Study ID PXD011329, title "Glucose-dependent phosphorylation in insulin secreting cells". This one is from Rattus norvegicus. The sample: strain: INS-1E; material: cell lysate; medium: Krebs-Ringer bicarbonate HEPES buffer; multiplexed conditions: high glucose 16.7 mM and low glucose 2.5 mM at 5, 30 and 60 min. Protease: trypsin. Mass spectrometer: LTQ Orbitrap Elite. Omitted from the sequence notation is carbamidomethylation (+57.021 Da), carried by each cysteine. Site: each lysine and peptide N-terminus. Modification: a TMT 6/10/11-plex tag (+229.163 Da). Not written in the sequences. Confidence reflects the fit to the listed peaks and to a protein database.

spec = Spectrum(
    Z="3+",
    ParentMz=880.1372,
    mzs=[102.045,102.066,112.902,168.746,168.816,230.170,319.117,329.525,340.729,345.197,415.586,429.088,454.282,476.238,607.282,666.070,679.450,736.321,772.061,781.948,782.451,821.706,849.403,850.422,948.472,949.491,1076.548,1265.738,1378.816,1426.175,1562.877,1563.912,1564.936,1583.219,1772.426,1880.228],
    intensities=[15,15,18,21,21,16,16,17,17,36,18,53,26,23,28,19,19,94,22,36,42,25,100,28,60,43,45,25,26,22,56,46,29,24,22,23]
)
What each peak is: y3 at 679.45; y5++ at 454.28; y10 at 1378.82; y12 at 1562.88; y12++ at 781.95; b1 at 345.20; b2 at 476.24; b3 at 607.28; b4 at 736.32; b5 at 849.40; b6 at 948.47; b7 at 1076.55; tag ion at 230.17; y12++ 13C at 782.45
Candidate peptides:
- DMMELVQPSISGVDLDKFR (99%)
Mods: only the fixed ones; Calculated monoisotopic mass: 2637.3912 Da; Mass error: -0.5 ppm; Intensity explained: 53%; Backbone bonds with an ion: 10 of 18; From protein: Secretagogin (Scgn, Q6R556); Order taken from the database: P8-S9, I10-D14, L15-D16, K17-R19